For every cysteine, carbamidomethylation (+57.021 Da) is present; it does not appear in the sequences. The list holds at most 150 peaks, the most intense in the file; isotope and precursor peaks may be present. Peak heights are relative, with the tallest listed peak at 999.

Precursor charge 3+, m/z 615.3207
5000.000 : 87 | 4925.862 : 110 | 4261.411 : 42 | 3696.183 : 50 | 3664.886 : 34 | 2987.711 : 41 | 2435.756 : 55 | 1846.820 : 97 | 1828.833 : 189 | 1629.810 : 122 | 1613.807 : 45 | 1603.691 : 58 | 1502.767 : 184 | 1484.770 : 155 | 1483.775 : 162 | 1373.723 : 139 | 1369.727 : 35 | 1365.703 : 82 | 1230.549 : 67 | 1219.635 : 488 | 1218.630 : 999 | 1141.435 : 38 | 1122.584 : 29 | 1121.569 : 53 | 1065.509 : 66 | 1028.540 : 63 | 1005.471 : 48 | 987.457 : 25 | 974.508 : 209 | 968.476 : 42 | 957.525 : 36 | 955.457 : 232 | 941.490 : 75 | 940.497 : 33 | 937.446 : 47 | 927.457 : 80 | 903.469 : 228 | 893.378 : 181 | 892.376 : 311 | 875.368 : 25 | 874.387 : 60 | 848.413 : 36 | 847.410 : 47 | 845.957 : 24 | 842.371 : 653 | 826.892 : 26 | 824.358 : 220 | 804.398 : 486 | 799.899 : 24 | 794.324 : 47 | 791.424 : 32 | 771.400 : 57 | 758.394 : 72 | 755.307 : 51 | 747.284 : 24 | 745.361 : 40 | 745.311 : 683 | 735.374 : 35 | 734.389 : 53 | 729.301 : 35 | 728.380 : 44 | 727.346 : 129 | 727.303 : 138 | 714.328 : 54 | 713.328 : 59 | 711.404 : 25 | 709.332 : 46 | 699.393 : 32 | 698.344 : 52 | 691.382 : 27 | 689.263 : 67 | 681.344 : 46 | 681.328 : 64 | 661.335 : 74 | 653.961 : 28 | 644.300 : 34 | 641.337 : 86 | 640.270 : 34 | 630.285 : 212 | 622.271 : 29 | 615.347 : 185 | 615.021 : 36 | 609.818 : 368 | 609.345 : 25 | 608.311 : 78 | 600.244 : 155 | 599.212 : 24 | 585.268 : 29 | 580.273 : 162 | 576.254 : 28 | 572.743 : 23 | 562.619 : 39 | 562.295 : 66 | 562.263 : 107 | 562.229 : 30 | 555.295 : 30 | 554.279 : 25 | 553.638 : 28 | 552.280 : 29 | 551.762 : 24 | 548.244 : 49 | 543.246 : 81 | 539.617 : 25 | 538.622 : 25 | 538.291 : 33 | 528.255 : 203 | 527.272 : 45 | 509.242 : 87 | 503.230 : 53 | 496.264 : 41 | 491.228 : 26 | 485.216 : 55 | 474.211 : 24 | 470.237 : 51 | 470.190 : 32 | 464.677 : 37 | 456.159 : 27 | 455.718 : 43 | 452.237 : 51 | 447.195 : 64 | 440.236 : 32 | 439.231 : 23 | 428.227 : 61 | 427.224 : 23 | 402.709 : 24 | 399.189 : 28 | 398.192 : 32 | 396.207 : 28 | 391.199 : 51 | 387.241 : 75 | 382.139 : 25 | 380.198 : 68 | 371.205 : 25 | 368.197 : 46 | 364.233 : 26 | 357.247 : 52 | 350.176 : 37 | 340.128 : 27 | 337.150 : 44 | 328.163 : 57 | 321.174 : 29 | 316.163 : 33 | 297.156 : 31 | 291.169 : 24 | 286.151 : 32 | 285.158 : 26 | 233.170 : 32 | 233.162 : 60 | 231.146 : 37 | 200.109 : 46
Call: AAAQQGVPFAVYLHESR
Reliability: confident, 99%
Other candidates: -
Mods: none
Elemental formula: C83H126N24O24
Theoretical neutral mass: 1842.9377 Da
Explained intensity: 31%
Backbone bonds with an ion: 10 of 16
Stretches of unproven order: A1-Q4, G6-V7, E15-R17
Assigned peaks: 285.158 (internal QGV), 321.174 (y5^2+), 328.163 (internal AQQ), 391.199 (y3), 402.709 (y6^2+), 452.237 (y7^2+), 470.237 (b5), 509.242 (b6-H2O), 528.255 (y4), 552.280 (y9-H2O^2+), 608.311 (b7-H2O), 609.818 (y10^2+), 641.337 (y5), 691.382 (internal PFAVYL), 804.398 (y6), 903.469 (y7), 941.490 (b10), 974.508 (y8), 1121.569 (y9), 1218.630 (y10), 1219.635 (y10 iso1), 1502.767 (y13), 1613.807 (y14-NH3)

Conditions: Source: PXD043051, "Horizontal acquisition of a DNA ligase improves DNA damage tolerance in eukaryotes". Taxon: Adineta vaga. Conditions of this sample: material: whole animal soluble protein extract. The enzyme used for digestion was trypsin. MS used: timsTOF Pro.